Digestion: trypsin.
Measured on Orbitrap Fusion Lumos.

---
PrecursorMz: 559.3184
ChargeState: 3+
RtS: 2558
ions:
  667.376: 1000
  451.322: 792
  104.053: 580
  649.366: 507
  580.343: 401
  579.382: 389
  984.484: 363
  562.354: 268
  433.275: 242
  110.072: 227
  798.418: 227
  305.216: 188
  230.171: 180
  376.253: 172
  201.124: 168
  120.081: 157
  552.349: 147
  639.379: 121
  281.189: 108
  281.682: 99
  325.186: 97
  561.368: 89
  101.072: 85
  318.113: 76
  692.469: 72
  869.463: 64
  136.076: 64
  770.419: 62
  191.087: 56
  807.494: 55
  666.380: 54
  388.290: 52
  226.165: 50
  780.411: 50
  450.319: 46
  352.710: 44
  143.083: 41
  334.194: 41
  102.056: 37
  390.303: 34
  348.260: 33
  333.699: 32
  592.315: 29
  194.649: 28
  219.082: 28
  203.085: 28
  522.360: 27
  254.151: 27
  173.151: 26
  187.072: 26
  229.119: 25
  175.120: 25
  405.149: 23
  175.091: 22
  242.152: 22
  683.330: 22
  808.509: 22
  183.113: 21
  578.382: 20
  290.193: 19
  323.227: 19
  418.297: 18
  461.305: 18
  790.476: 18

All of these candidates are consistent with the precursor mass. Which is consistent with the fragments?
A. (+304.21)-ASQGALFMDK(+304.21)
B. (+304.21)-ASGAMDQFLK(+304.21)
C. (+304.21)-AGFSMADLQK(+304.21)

C, sequence (+304.21)-AGFSMADLQK(+304.21).

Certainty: 99%
Fragment ions: 101.072 (imm(Q)); 104.053 (imm(M)); 120.081 (imm(F)); 175.091 (int MA-CO); 187.072 (int AD); 191.087 (int SM-CO); 201.124 (int DL-CO); 203.085 (int MA); 219.082 (int SM); 226.165 (y1²⁺); 229.119 (int DL); 242.152 (int LQ); 281.682 (y2-NH3²⁺); 290.193 (y2²⁺); 305.216 (cleaved tag); 318.113 (int MAD); 348.260 (a1); 376.253 (b1); 405.149 (int SMAD); 433.275 (b2); 451.322 (y1); 552.349 (a3); 561.368 (y2-H2O); 562.354 (y2-NH3); 579.382 (y2); 580.343 (b3); 639.379 (a4); 649.366 (b4-H2O); 667.376 (b4); 692.469 (y3); 770.419 (a5); 780.411 (b5-H2O); 798.418 (b5); 807.494 (y4); 869.463 (b6); 984.484 (b7)